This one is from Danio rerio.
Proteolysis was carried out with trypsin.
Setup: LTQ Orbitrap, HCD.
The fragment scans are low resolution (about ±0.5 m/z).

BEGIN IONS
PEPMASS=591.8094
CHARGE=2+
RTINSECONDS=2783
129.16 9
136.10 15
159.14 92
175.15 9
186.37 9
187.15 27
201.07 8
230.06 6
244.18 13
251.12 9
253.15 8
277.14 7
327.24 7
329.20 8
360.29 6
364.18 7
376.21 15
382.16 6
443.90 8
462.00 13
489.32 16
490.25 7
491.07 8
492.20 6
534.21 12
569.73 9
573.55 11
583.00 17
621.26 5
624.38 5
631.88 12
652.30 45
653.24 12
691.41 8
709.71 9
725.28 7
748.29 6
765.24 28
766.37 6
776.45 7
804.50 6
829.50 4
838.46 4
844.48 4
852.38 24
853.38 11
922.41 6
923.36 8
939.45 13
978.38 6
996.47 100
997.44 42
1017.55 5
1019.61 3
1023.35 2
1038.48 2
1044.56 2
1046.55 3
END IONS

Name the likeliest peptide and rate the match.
{"SVGSSIYINSR": 0.99}

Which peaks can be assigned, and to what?
y1 (175.15) | y3 (376.21) | y4 (489.32) | y5 (652.30) | y7 (852.38) | y8 (939.45) | y9 (996.47) | b2 (187.15) | y6-NH3 (748.29) | y8-NH3 (922.41) | a2 (159.14) | b3 or y2-H2O (244.18) | parent-H2O++ (583.00) | Y immonium (136.10) | y5 M+1 (653.24) | y7 M+1 (853.38) | y9 M+1 (997.44)